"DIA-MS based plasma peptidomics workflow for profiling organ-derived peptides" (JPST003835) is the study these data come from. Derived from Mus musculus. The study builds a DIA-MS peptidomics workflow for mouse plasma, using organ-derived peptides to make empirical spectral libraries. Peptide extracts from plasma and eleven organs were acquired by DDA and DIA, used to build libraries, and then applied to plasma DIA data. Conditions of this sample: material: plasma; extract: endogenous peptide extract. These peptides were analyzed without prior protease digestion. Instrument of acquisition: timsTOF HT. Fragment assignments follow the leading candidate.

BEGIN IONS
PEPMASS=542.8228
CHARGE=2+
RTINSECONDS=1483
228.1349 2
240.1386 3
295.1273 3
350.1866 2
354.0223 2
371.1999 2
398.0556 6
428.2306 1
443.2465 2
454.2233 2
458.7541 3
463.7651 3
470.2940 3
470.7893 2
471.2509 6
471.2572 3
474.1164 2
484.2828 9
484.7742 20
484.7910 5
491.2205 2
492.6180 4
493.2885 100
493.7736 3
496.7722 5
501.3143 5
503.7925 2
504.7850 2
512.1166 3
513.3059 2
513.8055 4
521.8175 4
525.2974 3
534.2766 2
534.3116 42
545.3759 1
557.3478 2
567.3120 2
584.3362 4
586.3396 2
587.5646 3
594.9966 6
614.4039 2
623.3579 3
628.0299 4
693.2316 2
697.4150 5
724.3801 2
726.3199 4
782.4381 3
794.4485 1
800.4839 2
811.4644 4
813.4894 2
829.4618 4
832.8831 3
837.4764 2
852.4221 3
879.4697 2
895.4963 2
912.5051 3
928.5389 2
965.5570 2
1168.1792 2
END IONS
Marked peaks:
501.3143: y4
614.4039: y5 +I
800.4839: y6 +W
928.5389: y8 +GA
471.2509: b4
584.3362: b5 +I
697.4150: b6 +L
811.4644: b7 +N
484.2828: b8^2 +R
454.2233: b4-NH3
567.3120: b5-NH3
794.4485: b7-NH3
534.3116: prec-NH3^2
428.2306: GAWI internal
Candidate: RGAWILNRV - 0.99
PTMs: none; Chemical formula: C49H81N17O11; Precursor mass error: +0.8 ppm; Matched intensity: 25%; Bond coverage: 7 of 8; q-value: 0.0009; Source protein: Flavin-containing monooxygenase 5 (Fmo5, P97872); Position in protein: 217-225